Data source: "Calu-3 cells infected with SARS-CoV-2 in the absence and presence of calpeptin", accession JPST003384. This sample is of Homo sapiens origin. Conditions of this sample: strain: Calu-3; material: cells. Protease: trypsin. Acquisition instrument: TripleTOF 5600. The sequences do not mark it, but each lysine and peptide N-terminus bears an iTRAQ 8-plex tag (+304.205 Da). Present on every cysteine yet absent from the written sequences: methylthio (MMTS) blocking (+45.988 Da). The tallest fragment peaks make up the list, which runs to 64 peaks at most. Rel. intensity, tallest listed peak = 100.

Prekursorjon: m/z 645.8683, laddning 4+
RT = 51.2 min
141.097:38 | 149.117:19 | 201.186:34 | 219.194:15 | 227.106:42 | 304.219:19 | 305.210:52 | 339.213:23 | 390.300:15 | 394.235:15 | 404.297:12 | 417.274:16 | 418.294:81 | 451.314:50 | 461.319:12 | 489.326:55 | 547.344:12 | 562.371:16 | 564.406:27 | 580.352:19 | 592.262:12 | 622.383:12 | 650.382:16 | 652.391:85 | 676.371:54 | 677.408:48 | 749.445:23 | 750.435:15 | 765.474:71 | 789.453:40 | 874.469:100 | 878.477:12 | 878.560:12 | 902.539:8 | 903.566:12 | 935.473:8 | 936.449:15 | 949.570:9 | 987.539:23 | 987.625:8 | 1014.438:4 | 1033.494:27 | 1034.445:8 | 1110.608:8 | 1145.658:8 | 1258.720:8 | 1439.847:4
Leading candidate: ALYLIATNGTPELQNPEK - fairly high
Calculated monoisotopic mass: 2579.4420 Da; Bond coverage: 7 of 17
Fragment ions:
intact tag	305.210
y1	451.314
b2	489.326
y2	580.352
b3	652.391
y3	677.408
b4	765.474
b5	878.560